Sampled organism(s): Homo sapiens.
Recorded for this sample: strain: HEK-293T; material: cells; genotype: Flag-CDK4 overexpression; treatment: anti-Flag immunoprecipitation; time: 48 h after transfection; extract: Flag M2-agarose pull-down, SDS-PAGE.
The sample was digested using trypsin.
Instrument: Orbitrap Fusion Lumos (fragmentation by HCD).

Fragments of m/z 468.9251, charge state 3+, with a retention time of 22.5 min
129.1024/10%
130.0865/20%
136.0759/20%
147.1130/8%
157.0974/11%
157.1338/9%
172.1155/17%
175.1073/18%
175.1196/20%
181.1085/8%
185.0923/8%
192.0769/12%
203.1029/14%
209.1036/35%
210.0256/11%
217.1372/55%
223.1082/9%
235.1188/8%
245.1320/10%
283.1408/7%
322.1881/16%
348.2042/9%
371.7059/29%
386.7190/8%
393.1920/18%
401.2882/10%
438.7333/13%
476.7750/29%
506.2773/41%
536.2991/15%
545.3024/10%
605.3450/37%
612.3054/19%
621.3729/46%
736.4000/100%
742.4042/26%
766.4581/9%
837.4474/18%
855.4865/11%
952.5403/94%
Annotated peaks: y1 (175.1196) | y3 (393.1920) | y4 (506.2773) | y5 (605.3450) | y6 (742.4042) | y6++ (371.7059) | y7 (855.4865) | y8 (952.5403) | y8++ (476.7750) | y9++ (545.3024) | b2 (245.1320) | y9-H2O++ (536.2991) | a2 (217.1372) | internal-AH-CO (181.1085) | internal-AH (209.1036) | internal-HP (235.1188) | internal-LAH (322.1881) | internal-HPL (348.2042)
ID: MLAHPLHVISMR
Probability correct: 0.99
Molecular formula: C62H105N19O14S2
Calculated mass: 1403.7530 Da
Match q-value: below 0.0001
Protein match: Mitochondrial carrier homolog 1 (MTCH1, Q9NZJ7)
Residues: 210-221
Taxon: Homo sapiens
Observed mass: 1403.753 Da